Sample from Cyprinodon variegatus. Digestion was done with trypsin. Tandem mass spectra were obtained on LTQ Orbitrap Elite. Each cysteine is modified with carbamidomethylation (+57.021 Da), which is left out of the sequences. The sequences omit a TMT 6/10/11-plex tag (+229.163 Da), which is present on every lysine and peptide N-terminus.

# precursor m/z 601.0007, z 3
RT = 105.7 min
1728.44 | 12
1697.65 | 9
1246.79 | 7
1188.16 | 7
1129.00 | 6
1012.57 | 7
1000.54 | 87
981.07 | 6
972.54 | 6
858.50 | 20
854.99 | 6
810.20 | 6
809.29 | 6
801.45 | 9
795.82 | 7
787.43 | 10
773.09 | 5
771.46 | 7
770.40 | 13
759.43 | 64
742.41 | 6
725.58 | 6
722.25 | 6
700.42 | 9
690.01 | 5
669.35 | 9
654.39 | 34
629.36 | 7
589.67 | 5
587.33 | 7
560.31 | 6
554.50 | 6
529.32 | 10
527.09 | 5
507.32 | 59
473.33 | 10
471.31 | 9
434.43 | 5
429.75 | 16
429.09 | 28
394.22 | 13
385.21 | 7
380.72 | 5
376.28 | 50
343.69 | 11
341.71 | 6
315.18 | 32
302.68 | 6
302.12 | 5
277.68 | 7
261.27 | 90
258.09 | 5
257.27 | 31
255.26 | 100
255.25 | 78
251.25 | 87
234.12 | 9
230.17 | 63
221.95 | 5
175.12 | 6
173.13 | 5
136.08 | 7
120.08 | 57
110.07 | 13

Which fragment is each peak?
- b7, 1000.54
- a5, 759.43
- cleaved tag, 230.17
- y2, 507.32
- F immonium, 120.08
- y1, 376.28
- y3, 654.39
- b3++, 315.18
- b5-NH3, 770.40
- b5++, 394.22
- b4++, 343.69
- b5, 787.43
- y4, 801.45
- b4-NH3, 669.35
- b5-H2O++, 385.21
- b3, 629.36
- a7, 972.54

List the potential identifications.
RQDGTVNFFMK, 0.99

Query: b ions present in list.
b3, b4, b5 and b7.

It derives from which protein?
Microfibril associated protein 4 (A0A3Q2DUB7), residues 74 to 84 (not unique: other genes encoding it, 1).

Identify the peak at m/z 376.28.
That's y1 at m/z 376.28, in other words the last residue (K), charge 1+.

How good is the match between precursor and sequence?
The calculated m/z comes out at 600.9992, for an error of +2.5 ppm.